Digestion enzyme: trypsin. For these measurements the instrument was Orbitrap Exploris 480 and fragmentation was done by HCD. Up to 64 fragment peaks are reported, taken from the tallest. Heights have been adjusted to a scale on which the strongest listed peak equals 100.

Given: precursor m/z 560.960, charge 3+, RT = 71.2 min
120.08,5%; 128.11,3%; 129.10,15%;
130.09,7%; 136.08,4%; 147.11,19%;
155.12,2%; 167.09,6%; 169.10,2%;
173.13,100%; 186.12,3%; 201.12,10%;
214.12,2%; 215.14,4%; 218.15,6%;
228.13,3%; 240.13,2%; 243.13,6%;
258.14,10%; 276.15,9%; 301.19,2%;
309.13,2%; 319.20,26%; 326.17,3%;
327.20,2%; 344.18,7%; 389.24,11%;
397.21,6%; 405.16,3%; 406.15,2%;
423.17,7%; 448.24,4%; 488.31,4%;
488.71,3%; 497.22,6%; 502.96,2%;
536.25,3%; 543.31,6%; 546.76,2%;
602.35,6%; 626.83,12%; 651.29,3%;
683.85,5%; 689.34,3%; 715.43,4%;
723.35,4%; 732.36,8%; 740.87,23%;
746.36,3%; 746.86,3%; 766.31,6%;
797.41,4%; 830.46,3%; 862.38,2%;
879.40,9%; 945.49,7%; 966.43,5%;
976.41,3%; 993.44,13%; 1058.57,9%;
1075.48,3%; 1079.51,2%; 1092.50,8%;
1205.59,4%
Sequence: SLNNH[+57.0215]LDDLNVLEK
Conf.: probable
Modified residues: carbamidomethylation on H5
Elemental formula: C71H117N21O26
Theoretical neutral mass: 1679.8479 Da
Bond coverage: 13 of 13
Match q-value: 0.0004
Labelled peaks:
129.10: y(1)-H2O+
130.09: y(1)-NH3+
147.11: y(1)+
173.13: a(2)+
186.12: internal NV-CO
201.12: b(2)+
214.12: internal NV
215.14: internal LE-CO
228.13: internal LN
243.13: internal LE
258.14: y(2)-H2O+
276.15: y(2)+
309.13: internal NH[+57.0215]
327.20: internal LNV
389.24: y(3)+
423.17: internal NNH[+57.0215]
488.31: y(4)+
536.25: internal LNNH[+57.0215]
602.35: y(5)+
626.83: y(10)++
683.85: y(11)++
715.43: y(6)+
732.36: y(12)-NH3++
740.87: y(12)++
797.41: y(13)++
830.46: y(7)+
945.49: y(8)+
966.43: b(8)+
1058.57: y(9)+
1079.51: b(9)+